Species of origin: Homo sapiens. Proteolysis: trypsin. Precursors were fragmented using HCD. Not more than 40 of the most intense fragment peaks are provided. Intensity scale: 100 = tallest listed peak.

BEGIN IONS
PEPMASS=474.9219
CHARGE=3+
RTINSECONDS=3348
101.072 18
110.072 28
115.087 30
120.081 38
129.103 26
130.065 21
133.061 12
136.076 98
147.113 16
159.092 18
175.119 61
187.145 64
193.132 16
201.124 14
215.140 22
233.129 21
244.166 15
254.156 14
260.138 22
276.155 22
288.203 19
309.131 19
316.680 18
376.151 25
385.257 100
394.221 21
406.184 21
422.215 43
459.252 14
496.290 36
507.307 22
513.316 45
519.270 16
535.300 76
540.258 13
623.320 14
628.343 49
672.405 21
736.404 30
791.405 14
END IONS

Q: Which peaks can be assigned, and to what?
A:
m/z 175.119: y1
m/z 288.203: y2
m/z 385.257: y3
m/z 193.132: y3(2+)
m/z 513.316: y4
m/z 628.343: y5
m/z 791.405: y6
m/z 309.131: b4
m/z 422.215: b5
m/z 535.300: b6
m/z 316.680: b7(2+)
m/z 496.290: y4-NH3
m/z 394.221: a5
m/z 507.307: a6
m/z 376.151: int. PYD
m/z 101.072: Imm-Q
m/z 110.072: Imm-H
m/z 136.076: Imm-Y

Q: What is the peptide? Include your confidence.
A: GGGHILPYDQPLR
Reliability: 99%

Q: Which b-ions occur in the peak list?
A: b4, b5, b6 and b7.